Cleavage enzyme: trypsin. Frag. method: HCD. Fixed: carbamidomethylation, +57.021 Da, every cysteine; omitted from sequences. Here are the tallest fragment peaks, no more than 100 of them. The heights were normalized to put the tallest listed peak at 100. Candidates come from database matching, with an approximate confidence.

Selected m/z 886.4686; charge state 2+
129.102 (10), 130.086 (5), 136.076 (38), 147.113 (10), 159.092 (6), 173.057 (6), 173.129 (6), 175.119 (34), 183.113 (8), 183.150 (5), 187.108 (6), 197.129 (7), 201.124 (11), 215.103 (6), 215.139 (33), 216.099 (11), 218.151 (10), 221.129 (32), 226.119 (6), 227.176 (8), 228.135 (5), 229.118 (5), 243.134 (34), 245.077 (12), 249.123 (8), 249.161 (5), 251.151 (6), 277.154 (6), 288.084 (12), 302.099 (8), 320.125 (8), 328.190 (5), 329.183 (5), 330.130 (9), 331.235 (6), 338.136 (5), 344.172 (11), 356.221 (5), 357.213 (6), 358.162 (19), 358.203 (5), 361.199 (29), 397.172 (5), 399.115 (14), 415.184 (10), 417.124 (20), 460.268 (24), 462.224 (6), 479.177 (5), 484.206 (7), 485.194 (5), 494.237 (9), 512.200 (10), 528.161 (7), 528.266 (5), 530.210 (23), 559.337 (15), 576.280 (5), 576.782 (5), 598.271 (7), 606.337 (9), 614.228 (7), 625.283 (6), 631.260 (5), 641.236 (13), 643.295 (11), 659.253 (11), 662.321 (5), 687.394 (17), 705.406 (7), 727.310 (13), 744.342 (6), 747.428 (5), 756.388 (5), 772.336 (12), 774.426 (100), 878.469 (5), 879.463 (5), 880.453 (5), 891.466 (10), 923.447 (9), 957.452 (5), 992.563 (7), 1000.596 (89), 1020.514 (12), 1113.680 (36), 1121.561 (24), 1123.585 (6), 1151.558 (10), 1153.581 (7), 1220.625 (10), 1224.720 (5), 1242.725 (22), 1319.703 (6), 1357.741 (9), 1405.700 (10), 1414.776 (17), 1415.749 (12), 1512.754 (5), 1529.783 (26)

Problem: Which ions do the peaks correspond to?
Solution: 175.119 -> y1+, 361.199 -> y2+, 460.268 -> y3+, 559.337 -> y4+, 687.394 -> y5+, 774.426 -> y6+, 1000.596 -> y8+, 1113.680 -> y9+, 1242.725 -> y10+, 1357.741 -> y11+, 1414.776 -> y12+, 243.134 -> b2+, 358.162 -> b3+, 415.184 -> b4+, 530.210 -> b5+, 659.253 -> b6+, 772.336 -> b7+, 344.172 -> y2-NH3+, 1224.720 -> y10-H2O+, 397.172 -> b4-H2O+, 512.200 -> b5-H2O+, 641.236 -> b6-H2O+, 215.139 -> a2+, 631.260 -> a6+, 744.342 -> a7+, 173.057 -> int DG, 173.129 -> int LS-CO, 183.113 -> int LS-H2O, 201.124 -> int LS, 216.099 -> int SQ, 227.176 -> int LL, 228.135 -> int QV, 245.077 -> int ED, 288.084 -> int DGD, 302.099 -> int EDG, 329.183 -> int LSQ, 356.221 -> int ELL, 417.124 -> int EDGD, 159.092 -> imm. W

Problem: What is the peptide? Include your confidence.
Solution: LEDGDELLLSQVVWR (confidence 99%)
Probable second peptide in the scan: SSYLNNVLMSELSLAK, 2+, precursor 884.96. Ions: 147.113 -> y1+, 218.151 -> y2+, 331.235 -> y3+, 338.136 -> b3+, 747.428 -> y7+, 878.469 -> y8+